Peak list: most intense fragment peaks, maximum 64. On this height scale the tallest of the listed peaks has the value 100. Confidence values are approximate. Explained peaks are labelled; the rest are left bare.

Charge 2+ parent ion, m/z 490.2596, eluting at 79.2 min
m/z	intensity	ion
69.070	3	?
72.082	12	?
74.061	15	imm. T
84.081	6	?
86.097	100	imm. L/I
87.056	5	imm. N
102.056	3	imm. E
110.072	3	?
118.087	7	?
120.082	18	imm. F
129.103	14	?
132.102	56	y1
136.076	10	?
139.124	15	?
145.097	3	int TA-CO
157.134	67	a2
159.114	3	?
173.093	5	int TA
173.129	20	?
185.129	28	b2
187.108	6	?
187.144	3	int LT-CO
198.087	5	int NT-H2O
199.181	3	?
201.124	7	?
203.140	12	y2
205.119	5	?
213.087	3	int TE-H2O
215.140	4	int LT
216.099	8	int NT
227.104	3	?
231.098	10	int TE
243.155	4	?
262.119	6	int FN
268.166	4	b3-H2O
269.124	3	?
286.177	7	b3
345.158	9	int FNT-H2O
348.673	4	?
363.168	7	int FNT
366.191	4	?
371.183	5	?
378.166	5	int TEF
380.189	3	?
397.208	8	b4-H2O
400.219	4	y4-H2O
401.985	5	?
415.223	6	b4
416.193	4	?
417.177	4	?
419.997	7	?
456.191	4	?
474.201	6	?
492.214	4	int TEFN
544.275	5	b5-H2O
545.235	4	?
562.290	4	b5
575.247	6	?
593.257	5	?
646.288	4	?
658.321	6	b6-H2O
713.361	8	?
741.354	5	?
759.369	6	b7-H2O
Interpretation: ALTEFNTAI
P(correct): 0.99
Chemical formula: C44H70N10O15; Theoretical neutral mass: 978.5022 Da; Precursor mass error: +2.5 ppm; Intensity explained: 68%; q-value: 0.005; Protein's organism: Homo sapiens; Precursor neutral mass: 978.505 Da

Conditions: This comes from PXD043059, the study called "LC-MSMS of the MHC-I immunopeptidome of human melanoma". The sample was prepared from Homo sapiens. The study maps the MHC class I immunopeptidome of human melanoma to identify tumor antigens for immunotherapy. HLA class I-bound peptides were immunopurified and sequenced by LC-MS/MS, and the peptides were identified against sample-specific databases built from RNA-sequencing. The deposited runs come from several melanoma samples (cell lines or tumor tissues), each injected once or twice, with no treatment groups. The peptides were measured without protease digestion. Data acquired on orbitrap.